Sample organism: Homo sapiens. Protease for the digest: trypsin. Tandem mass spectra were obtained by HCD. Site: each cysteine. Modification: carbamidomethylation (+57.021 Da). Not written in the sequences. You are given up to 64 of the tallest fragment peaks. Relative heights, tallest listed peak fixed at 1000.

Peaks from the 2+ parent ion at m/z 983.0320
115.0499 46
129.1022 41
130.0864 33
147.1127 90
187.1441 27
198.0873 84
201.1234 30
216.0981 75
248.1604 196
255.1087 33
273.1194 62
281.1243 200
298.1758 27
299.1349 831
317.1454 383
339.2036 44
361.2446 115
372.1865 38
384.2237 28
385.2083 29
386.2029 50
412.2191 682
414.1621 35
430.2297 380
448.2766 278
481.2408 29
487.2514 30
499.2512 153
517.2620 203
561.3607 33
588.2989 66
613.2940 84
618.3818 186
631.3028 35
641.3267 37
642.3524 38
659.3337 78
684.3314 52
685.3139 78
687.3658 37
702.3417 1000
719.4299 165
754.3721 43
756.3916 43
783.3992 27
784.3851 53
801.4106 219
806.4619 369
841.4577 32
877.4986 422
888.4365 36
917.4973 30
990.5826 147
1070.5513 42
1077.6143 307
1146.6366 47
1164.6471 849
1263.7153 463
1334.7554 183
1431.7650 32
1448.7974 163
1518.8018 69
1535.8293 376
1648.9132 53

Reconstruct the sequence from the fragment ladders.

The 2+ precursor at m/z 983.0320 corresponds to a neutral mass of 1964.049 Da.

Series: y; read from: C-terminus; start: water plus a proton (19.018):
y1 147.1127: +128.0949 = K
y2 248.1604: +101.0477 = T
y3 361.2446: +113.0842 = L/I
y4 448.2766: +87.0320 = S
y5 561.3607: +113.0841 = L/I
y6 618.3818: +57.0211 = G
y7 719.4299: +101.0481 = T
y8 806.4619: +87.0320 = S
y9 877.4986: +71.0367 = A
y10 990.5826: +113.0840 = L/I
y11 1077.6143: +87.0317 = S
y12 1164.6471: +87.0328 = S
y13 1263.7153: +99.0682 = V
y14 1334.7554: +71.0401 = A
y15 1448.7974: +114.0420 = N
y16 1535.8293: +87.0319 = S
y17 1648.9132: +113.0839 = L/I
From: last y ion; to: whole peptide (MH+); difference: 316.14 = maybe C(+57.02) + R; order not shown

The b ladder begins at 1.007 (a proton) and is read from the N-terminus:
b? 115.0499: +114.0426 = a mass that would fit N, or G + G
b? 216.0981: +101.0482 = T
b? 317.1454: +101.0473 = T
b? 430.2297: +113.0843 = L/I
b? 517.2620: +87.0323 = S
b? 631.3028: +114.0408 = N
b? 702.3417: +71.0389 = A
b? 801.4106: +99.0689 = V
b? 888.4365: +87.0259 = S

That gives (114.0426 Da)TTLSNAVSSLASTGLSLTK; these steps do not settle the rest. L is written for L/I.

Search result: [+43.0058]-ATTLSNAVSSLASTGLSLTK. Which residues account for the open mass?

Gap 114.0426 -> [+43.0058]-A (114.043)
Whole peptide: calculated 1964.043 Da, measured 1964.049.

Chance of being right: 0.99
Annotated peaks:
b1: 115.0499
y1-H2O: 129.1022
y1-NH3: 130.0864
y1: 147.1127
b2-H2O: 198.0873
internal-LS: 201.1234
b2: 216.0981
y2: 248.1604
internal-SNA-H2O: 255.1087
internal-SNA: 273.1194
b3-H2O: 299.1349
b3: 317.1454
y3: 361.2446
internal-SNAV: 372.1865
internal-LSNA: 386.2029
b4-H2O: 412.2191
b4: 430.2297
y4: 448.2766
b5-H2O: 499.2512
b5: 517.2620
y5: 561.3607
b6-H2O: 613.2940
y6: 618.3818
b6: 631.3028
b7-H2O: 684.3314
b7-NH3: 685.3139
b7: 702.3417
y7: 719.4299
b8-H2O: 783.3992
b8-NH3: 784.3851
b8: 801.4106
y8: 806.4619
y9: 877.4986
b9: 888.4365
y19-NH3^2: 917.4973
y10: 990.5826
b11-H2O: 1070.5513
y11: 1077.6143
y12-H2O: 1146.6366
y12: 1164.6471
y13: 1263.7153
y14: 1334.7554
y15-NH3: 1431.7650
y15: 1448.7974
y16-NH3: 1518.8018
y16: 1535.8293
y17: 1648.9132